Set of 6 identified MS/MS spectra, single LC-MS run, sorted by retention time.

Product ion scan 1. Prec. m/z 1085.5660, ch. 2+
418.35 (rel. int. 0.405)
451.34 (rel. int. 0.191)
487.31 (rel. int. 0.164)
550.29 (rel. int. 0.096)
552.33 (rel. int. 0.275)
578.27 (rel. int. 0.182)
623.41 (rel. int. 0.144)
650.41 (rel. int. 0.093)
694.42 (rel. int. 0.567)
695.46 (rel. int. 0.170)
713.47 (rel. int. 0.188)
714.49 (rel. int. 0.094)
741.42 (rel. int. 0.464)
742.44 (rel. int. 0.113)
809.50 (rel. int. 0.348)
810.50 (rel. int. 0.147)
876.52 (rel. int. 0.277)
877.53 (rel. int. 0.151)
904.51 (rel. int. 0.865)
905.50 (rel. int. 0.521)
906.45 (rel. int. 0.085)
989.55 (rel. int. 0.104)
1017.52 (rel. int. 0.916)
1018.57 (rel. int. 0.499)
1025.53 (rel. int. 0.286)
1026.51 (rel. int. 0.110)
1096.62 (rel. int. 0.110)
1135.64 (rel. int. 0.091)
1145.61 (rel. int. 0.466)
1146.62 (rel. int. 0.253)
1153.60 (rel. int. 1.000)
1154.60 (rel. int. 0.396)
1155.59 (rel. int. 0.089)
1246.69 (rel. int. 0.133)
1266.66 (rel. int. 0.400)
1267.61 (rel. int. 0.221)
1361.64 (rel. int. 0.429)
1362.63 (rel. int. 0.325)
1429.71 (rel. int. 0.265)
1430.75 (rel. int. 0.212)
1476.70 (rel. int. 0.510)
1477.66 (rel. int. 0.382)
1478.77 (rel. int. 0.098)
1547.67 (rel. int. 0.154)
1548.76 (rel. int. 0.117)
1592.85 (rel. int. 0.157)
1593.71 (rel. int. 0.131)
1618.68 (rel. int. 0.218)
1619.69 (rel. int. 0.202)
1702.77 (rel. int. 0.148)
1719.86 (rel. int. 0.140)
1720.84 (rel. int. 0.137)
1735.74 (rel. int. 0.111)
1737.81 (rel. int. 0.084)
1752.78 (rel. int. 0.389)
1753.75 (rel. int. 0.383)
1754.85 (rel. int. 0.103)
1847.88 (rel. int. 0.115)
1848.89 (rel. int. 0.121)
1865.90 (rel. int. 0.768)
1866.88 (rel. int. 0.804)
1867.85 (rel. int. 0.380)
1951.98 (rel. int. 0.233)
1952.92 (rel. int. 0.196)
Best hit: (itraq8)-LC(cam)YYIGATDDAATK(itraq8) (near certain, 99%)
Peaks accounted for:
418.35	b1
451.34	y1
550.29	a2
552.33	y2
578.27	b2
623.41	y3
694.42	y4
695.46	y4 M+1
713.47	a3
741.42	b3
742.44	b3 M+1
809.50	y5
810.50	y5 M+1
876.52	a4
904.51	b4
905.50	b4 M+1
989.55	a5
1017.52	b5
1018.57	b5 M+1
1025.53	y7
1026.51	y7 M+1
1096.62	y8
1135.64	y9-H2O
1145.61	b7
1146.62	b7 M+1
1153.60	y9
1154.60	y9 M+1
1246.69	b8
1266.66	y10
1267.61	y10 M+1
1361.64	b9
1362.63	b9 M+1
1429.71	y11
1430.75	y11 M+1
1476.70	b10
1477.66	b10 M+1
1547.67	b11
1548.76	b11 M+1
1592.85	y12
1593.71	y12 M+1
1618.68	b12
1619.69	b12 M+1
1719.86	b13
1720.84	b13 M+1
1735.74	y13-NH3
1752.78	y13
1753.75	y13 M+1

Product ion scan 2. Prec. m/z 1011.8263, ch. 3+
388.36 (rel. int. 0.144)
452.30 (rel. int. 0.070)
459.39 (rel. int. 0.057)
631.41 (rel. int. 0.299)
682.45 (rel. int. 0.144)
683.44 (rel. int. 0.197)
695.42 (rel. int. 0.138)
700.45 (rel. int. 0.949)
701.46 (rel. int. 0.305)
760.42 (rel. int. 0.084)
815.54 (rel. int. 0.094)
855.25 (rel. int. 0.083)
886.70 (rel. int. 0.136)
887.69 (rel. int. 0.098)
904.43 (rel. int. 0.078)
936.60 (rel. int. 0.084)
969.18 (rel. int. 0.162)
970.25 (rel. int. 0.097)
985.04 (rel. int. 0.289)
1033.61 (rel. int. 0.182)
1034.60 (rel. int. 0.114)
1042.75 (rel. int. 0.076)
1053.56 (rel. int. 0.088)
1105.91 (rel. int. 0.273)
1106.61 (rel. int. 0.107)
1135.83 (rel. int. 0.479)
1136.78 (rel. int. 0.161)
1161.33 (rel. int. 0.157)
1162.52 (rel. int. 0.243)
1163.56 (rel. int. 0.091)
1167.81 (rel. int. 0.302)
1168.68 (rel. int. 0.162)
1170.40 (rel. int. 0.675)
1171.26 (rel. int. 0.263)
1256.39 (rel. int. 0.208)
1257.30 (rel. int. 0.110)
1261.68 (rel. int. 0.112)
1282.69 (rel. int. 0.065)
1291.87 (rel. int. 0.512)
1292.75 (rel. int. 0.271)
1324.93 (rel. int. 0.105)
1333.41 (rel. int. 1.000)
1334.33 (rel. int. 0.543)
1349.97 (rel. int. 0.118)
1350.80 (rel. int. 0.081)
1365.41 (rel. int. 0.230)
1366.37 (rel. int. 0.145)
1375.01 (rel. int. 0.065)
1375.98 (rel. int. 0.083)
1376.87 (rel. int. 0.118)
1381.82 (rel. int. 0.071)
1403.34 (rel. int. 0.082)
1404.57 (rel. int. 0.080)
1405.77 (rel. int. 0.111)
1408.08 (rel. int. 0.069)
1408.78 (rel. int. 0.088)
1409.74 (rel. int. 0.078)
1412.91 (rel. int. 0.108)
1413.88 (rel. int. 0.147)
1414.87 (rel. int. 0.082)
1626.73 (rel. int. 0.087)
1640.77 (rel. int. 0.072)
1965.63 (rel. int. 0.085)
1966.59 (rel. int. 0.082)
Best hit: (itraq8)-M(ox)AGDETQPTRFAFVEFADQNSVPR (near certain, 99%)
Peaks accounted for:
452.30	b1
631.41	y11^2
682.45	y6-H2O
683.44	y6-NH3
695.42	b4
700.45	y6
701.46	y6 M+1
815.54	y7
886.70	y8 or b13^2
936.60	b14^2
1033.61	y9
1034.60	y9 M+1
1053.56	b7
1105.91	y19^2
1161.33	y20-H2O^2
1162.52	y10
1163.56	y10 M+1
1167.81	b18^2
1170.40	y20^2
1256.39	y22^2
1261.68	y11
1282.69	y23-H2O^2
1291.87	y23^2
1381.82	b22^2
1408.78	y12
1409.74	y12 M+1
1626.73	y14

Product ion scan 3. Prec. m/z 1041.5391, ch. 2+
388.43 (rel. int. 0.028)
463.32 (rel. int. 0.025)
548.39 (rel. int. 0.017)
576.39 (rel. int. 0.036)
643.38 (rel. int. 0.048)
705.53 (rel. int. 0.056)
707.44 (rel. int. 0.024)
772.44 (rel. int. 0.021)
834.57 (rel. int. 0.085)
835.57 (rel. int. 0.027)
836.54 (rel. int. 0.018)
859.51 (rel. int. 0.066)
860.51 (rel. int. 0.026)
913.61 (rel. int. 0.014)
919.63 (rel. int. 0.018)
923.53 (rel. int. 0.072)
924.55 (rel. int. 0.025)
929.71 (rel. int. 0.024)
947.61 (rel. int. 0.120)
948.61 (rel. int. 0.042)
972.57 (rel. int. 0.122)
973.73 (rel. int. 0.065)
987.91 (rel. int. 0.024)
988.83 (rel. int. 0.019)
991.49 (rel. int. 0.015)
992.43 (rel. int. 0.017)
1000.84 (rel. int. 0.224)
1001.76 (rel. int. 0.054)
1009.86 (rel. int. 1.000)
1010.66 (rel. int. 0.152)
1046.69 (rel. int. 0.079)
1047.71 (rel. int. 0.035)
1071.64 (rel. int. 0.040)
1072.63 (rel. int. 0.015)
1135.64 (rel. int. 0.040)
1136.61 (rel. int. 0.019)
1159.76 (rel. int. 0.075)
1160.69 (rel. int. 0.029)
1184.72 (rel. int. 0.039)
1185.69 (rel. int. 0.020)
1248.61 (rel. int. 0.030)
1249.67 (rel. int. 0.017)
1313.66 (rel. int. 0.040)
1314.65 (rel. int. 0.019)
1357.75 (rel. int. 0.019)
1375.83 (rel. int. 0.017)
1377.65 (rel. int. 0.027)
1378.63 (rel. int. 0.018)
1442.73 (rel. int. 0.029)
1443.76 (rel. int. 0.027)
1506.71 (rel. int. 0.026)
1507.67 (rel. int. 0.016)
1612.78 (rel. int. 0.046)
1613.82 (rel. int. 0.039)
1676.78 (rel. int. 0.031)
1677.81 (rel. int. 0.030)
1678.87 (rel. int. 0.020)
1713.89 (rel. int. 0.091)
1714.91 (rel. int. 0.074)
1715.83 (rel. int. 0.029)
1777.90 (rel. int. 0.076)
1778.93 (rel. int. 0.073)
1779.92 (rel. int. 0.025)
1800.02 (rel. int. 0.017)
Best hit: (itraq8)-TGLEELVLSEM(ox)NSPSR (near certain, 99%)
Peaks accounted for:
463.32	b2
576.39	b3
705.53	b4
707.44	y6
834.57	b5
835.57	b5 M+1
923.53	y8
924.55	y8 M+1
929.71	b6-H2O
947.61	b6
948.61	b6 M+1
1046.69	b7
1047.71	b7 M+1
1135.64	y10
1136.61	y10 M+1
1159.76	b8
1160.69	b8 M+1
1248.61	y11
1249.67	y11 M+1
1375.83	b10
1377.65	y12
1378.63	y12 M+1
1506.71	y13
1507.67	y13 M+1
1676.78	y15
1677.81	y15 M+1

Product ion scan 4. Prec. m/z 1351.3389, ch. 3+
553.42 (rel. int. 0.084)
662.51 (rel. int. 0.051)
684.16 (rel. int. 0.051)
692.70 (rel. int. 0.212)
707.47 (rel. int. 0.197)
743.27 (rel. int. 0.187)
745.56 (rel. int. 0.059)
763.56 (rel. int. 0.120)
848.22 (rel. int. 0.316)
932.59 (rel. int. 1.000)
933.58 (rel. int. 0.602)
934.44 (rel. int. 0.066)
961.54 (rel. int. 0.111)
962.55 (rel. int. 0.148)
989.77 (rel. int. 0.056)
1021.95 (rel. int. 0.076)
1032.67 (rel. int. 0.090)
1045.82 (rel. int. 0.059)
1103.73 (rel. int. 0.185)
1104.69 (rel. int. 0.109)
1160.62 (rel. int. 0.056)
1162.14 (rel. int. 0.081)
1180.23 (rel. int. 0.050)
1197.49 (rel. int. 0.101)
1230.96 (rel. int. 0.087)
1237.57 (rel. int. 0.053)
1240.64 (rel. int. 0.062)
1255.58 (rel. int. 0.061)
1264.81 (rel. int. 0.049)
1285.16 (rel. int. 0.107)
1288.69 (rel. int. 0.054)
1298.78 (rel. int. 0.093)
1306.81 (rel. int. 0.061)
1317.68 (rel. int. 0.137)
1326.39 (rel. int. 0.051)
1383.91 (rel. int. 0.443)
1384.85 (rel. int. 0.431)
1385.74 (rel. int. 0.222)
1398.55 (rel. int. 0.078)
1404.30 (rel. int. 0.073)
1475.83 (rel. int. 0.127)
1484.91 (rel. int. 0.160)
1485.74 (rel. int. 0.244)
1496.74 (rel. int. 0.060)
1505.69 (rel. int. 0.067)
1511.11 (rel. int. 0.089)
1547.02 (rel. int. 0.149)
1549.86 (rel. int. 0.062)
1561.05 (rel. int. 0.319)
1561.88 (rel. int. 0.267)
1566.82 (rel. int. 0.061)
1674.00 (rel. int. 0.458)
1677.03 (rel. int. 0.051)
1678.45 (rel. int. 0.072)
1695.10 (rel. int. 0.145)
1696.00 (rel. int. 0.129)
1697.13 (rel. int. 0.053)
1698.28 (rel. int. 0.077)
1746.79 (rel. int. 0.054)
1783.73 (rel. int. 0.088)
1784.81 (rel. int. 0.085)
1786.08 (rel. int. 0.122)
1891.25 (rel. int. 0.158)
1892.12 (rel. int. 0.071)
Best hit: (itraq8)-GSYSYVAAGSSGNDYDLM(ox)AQPITPGPSIPGAPQPIPR (very likely, 90%)
Peaks accounted for:
692.70	y14^2
707.47	y6
743.27	y15^2
848.22	y17^2
932.59	y9
933.58	y9 M+1
961.54	b6
1032.67	b7
1045.82	y10
1103.73	b8
1104.69	b8 M+1
1160.62	b9
1306.81	a11
1317.68	b11-NH3
1326.39	b23-H2O^2
1383.91	y14 or b24^2
1484.91	y15
1505.69	b13
1511.11	y30^2
1561.05	b28^2
1677.03	y17-H2O
1695.10	y17
1696.00	y17 M+1
1786.08	b33^2
1891.25	b35^2

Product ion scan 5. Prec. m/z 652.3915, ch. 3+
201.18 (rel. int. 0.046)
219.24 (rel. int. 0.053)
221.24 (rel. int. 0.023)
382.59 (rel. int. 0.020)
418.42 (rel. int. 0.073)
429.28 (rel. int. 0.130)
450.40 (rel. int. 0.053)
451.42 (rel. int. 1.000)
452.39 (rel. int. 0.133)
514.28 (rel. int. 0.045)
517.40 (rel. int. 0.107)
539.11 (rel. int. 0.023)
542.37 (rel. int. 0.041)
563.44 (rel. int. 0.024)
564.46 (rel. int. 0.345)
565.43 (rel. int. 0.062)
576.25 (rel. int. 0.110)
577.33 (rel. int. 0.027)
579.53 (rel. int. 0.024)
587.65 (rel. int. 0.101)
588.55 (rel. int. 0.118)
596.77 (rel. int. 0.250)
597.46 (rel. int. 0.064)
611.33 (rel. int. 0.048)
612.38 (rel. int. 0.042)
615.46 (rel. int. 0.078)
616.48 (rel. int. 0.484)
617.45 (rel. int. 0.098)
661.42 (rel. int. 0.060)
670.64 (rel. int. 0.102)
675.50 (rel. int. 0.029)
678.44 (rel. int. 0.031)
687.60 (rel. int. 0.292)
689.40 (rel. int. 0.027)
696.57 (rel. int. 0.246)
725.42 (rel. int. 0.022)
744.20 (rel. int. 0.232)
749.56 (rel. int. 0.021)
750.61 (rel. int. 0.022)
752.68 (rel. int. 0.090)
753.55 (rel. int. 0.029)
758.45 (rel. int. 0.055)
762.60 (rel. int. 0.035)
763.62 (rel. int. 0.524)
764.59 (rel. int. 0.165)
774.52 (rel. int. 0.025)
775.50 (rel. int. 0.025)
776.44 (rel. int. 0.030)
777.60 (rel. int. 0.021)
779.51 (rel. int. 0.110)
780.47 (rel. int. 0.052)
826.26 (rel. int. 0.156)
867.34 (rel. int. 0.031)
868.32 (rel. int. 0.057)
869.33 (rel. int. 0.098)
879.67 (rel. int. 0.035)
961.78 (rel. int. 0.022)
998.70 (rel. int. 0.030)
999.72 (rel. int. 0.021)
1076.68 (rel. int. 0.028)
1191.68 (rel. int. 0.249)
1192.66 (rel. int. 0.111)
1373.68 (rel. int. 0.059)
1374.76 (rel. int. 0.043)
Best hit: (itraq8)-LVVFPTDDISLK(itraq8) (near certain, 99%)
Peaks accounted for:
418.42	b1
451.42	y1
452.39	y1 M+1
517.40	b2
564.46	y2
565.43	y2 M+1
588.55	a3 or y8-NH3^2
596.77	y8^2 or b8^2
616.48	b3
617.45	b3 M+1
661.42	y9-H2O^2
670.64	y9^2
687.60	b10-H2O^2
696.57	b10^2
744.20	b11-H2O^2
763.62	b4
764.59	y4
879.67	y5
961.78	b6
1076.68	b7
1191.68	b8

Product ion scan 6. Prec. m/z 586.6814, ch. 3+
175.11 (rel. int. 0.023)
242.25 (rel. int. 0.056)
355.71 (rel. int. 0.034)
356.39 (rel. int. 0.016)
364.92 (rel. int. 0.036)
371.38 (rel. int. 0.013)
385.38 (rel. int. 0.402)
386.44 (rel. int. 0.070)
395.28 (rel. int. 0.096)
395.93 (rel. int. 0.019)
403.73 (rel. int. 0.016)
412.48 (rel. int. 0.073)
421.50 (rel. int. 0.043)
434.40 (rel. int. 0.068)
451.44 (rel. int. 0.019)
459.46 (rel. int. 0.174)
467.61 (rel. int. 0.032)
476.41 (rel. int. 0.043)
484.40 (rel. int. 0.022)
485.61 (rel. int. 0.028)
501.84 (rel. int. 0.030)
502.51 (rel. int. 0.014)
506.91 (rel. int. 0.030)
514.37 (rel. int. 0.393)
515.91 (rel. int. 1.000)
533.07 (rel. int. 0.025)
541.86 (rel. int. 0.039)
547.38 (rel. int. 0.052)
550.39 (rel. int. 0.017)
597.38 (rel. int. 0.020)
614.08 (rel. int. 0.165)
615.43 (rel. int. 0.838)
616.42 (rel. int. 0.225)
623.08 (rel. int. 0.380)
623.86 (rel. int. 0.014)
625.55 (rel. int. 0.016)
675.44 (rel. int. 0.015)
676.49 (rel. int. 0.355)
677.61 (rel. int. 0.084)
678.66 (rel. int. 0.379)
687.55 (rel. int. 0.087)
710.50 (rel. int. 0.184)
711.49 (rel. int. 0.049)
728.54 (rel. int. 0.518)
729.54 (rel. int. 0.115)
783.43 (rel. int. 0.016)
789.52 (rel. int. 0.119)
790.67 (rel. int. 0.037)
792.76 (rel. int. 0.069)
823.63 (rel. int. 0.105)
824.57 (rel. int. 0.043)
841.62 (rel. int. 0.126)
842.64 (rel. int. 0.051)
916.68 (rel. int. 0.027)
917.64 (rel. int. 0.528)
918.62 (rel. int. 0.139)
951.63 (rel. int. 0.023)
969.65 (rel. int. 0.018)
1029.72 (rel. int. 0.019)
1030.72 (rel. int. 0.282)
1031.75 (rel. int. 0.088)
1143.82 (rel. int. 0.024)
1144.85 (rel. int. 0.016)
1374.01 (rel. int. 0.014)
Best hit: (itraq8)-ELELQILTEPIR (near certain, 99%)
Peaks accounted for:
175.11	y1
364.92	y6^2
385.38	y3
386.44	y3 M+1
395.28	b4^2
412.48	y7-H2O^2
421.50	y7^2
434.40	b1
459.46	b5^2
476.41	y8-H2O^2
485.61	y8^2
506.91	b6-H2O^2
514.37	y4
515.91	b6^2
533.07	y9-H2O^2
541.86	y9^2
547.38	b2
614.08	b8-H2O^2
615.43	y5
616.42	y5 M+1
623.08	b8^2
676.49	b3
677.61	b3 M+1
678.66	b9-H2O^2
687.55	b9^2
710.50	y6-H2O
728.54	y6
729.54	y6 M+1
789.52	b4
790.67	b4 M+1
792.76	b11^2
823.63	y7-H2O
841.62	y7
842.64	y7 M+1
917.64	b5
918.62	b5 M+1
951.63	y8-H2O
969.65	y8
1030.72	b6
1031.75	b6 M+1
1143.82	b7
1144.85	b7 M+1

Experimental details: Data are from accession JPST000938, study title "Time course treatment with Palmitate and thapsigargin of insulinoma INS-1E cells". Species of origin: Rattus rattus. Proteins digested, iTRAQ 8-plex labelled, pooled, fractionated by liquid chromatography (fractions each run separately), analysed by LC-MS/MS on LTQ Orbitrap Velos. Recorded for this sample: material: INS-1E insulinoma cells; strain: INS-1E. The peptides come from proteins digested with trypsin. Fragmentation by CID; spectra measured on LTQ Orbitrap Velos. MS2 resolution: low (0.5 m/z tolerance).